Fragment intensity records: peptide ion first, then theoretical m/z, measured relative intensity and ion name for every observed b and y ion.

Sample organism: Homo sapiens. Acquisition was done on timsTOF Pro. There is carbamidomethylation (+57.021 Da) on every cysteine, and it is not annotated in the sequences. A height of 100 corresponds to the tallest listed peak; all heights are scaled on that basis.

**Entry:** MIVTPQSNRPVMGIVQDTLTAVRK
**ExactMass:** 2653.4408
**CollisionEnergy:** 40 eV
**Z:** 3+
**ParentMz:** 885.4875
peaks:
245.132|55 [b2]
344.200|59 [b3]
445.248|42 [b4]
473.319|45 [y4]
516.296|63 [y9++]
542.301|38 [b5]
565.830|100 [y10++]
574.367|51 [y5]
650.883|57 [y12++]
670.359|30 [b6]
687.451|62 [y6]
716.403|40 [y13++]
788.499|24 [y7]
876.468|65 [b16++]
903.526|31 [y8]
933.982|53 [b17++]
993.052|81 [y18++]
1027.535|53 [b9]
1031.584|41 [y9]
1091.572|50 [b20++]
1105.607|37 [y20++]
1156.131|32 [y21++]
1205.665|69 [y22++]
1524.802|6 [b14]

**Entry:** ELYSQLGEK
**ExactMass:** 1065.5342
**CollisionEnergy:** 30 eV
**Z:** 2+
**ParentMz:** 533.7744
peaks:
243.134|68 [b2]
276.155|59 [y2]
333.177|45 [y3]
446.261|93 [y4]
493.229|76 [b4]
574.320|66 [y5]
661.352|100 [y6]
824.415|87 [y7]

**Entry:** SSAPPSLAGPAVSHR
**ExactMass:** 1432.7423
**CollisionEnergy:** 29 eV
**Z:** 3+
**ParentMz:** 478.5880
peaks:
312.178|30 [y2]
333.688|40 [y6++]
343.161|29 [b4]
362.198|43 [y7++]
397.717|35 [y8++]
399.210|78 [y3]
440.214|20 [b5]
454.259|37 [y9++]
498.278|32 [y4]
546.301|100 [y11++]
569.315|66 [y5]
594.828|33 [y12++]
640.330|29 [b7]
666.368|87 [y6]
723.390|67 [y7]
794.427|29 [y8]
907.511|17 [y9]
994.543|16 [y10]
1091.596|21 [y11]

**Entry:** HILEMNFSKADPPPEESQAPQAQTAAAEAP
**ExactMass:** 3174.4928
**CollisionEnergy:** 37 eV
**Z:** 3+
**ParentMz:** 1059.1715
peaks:
387.187|42 [y4]
643.814|49 [b11++]
692.340|66 [b12++]
738.360|71 [b6]
740.866|28 [b13++]
758.368|89 [y8]
918.435|76 [b16++]
961.951|90 [b17++]
1025.981|36 [b18++]
1054.516|84 [y11]
1061.499|100 [b19++]
1102.527|39 [y22++]
1174.055|54 [b21++]
1286.620|39 [b11]
1395.164|56 [b26++]
1495.203|49 [b28++]
1530.722|60 [b29++]

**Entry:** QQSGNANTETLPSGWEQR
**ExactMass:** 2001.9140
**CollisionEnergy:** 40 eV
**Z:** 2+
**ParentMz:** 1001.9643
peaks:
257.124|59 [b2]
303.178|37 [y2]
432.220|63 [y3]
515.221|44 [b5]
586.258|45 [b6]
675.321|100 [y5]
700.301|59 [b7]
762.353|65 [y6]
859.406|90 [y7]
972.490|80 [y8]
1073.537|82 [y9]
1144.523|62 [b11]
1202.580|47 [y10]
1303.628|62 [y11]

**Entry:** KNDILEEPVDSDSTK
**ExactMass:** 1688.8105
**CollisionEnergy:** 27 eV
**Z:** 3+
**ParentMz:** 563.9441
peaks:
335.193|43 [y3]
358.172|4 [b3]
424.703|45 [y8++]
470.243|35 [b8++]
471.256|100 [b4]
537.251|37 [y5]
584.340|58 [b5]
652.278|57 [y6]
713.383|47 [b6]
751.347|40 [y7]
842.425|36 [b7]
848.400|86 [y8]
977.442|16 [y9]
1106.485|27 [y10]